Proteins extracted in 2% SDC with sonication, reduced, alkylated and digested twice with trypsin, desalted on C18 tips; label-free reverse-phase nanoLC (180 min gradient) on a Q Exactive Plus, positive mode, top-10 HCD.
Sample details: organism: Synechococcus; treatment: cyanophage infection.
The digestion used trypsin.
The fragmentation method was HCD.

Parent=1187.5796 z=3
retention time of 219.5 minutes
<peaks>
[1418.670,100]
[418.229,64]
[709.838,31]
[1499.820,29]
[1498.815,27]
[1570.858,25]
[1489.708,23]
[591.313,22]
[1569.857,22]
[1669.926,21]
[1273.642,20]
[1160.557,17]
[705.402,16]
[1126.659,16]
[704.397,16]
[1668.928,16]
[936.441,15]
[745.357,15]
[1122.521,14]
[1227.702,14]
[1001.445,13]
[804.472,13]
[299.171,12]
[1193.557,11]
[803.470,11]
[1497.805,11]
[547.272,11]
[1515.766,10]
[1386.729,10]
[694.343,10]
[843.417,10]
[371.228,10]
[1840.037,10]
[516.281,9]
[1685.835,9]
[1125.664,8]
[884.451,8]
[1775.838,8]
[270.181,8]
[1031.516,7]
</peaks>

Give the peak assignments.
418.23 is y4, 547.27 is y5, 694.34 is y6, 936.44 is y8, 1122.52 is y9, 1193.56 is y10, 1418.67 is y12, 709.84 is y12^2+, 1489.71 is y13, 745.36 is y13^2+, 1685.84 is y15, 843.42 is y15^2+, 299.17 is b3, 884.45 is b9, 1031.52 is b10, 1160.56 is b11, 1273.64 is b12, 1386.73 is b13, 1515.77 is b14

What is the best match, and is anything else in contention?
IGQITADGQFEILESTDGPVAPQAWNQFEPSSK - very high

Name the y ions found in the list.
y4, y5, y6, y8, y9, y10, y12, y13 and y15.

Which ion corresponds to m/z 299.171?
m/z 299.171 is due to b3, that is, the first 3 residues (IGQ), charge 1+.